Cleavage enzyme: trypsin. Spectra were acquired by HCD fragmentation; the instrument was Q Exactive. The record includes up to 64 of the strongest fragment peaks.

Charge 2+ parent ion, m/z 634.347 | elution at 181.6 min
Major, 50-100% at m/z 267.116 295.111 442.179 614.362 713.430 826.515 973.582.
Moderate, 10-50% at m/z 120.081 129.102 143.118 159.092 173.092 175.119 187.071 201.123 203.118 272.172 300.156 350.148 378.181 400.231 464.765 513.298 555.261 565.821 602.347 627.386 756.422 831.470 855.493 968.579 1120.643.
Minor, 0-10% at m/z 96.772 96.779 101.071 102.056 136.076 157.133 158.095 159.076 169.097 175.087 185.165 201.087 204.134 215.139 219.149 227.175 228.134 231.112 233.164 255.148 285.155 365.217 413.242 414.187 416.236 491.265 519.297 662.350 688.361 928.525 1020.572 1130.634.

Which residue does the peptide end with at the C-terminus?
Arginine (R).

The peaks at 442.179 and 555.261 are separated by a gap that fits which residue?
The gap comes to 113.082. The residue that fits is leucine or isoleucine (L/I), residue mass 113.084.

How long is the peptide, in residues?
10 residues in total.

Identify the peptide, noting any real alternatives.
M(+15.99)FFLVTLQPR (prob. 99%)

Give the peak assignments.
a2	267.12
b3	442.18
y6	713.43
b2	295.11
y7	826.52
y5	614.36
y8	973.58
immonium F	120.08
y2	272.17
y1	175.12
b3-CH4SO	378.18
y3	400.23
int VT	201.12
b4	555.26
p-CH4SO^2	602.35
y9	1120.64
b2-CH4SO	231.11
immonium Q	101.07
y2-NH3	255.15
b4-CH4SO	491.27
int TL	215.14
a3	414.19

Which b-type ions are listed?
b2, b3 and b4.

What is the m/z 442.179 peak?
The peak at m/z 442.179 comes from b3, that is, the first 3 residues (MFF), charge 1+.